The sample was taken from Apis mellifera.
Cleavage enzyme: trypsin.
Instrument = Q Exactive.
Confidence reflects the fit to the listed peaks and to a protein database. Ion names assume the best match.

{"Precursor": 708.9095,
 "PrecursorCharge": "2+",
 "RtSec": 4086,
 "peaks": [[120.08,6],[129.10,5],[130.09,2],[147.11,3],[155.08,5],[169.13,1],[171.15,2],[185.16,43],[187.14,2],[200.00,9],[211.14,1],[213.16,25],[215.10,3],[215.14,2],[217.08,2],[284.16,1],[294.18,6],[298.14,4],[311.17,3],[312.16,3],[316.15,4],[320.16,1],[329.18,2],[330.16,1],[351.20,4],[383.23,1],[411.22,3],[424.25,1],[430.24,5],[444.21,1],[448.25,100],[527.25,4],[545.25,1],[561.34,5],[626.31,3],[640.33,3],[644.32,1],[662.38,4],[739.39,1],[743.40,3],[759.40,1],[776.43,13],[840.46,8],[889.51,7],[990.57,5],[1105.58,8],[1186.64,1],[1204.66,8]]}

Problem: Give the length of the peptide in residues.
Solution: It has 13 residues.

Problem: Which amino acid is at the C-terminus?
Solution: Lysine, written K.

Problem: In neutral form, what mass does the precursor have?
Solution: 1415.804 Da, i.e. (m/z − 1.00728) × 2.

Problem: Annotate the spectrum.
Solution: 120.08 -> imm. F | 129.10 -> y1-H2O | 130.09 -> y1-NH3 | 147.11 -> y1 | 155.08 -> int. PG | 185.16 -> a2 | 187.14 -> int. TL-CO | 211.14 -> int. IP | 213.16 -> b2 | 215.10 -> int. VD | 215.14 -> int. TL | 217.08 -> int. DT | 294.18 -> y2 | 298.14 -> int. VDT-H2O | 311.17 -> int. TLN-H2O | 312.16 -> int. DTL-H2O | 316.15 -> int. VDT | 329.18 -> int. TLN | 330.16 -> int. DTL | 351.20 -> y3 | 430.24 -> y4-H2O | 444.21 -> int. DTLN | 448.25 -> y4 | 561.34 -> y5 | 662.38 -> y6 | 759.40 -> y7-NH3 | 776.43 -> y7 | 889.51 -> y8 | 990.57 -> y9 | 1105.58 -> y10 | 1186.64 -> y11-H2O | 1204.66 -> y11

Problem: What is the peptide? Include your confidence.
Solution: LVVDTLNTIPGFK, probability 0.99

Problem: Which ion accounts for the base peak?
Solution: The peak at m/z 448.25 belongs to y4, i.e. the last 4 residues (PGFK), charge 1+.

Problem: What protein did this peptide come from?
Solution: alanine transaminase (409196, A0A7M7GL01), residues 439 to 451.

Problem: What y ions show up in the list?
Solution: y1, y2, y3, y4, y5, y6, y7, y8, y9, y10 and y11.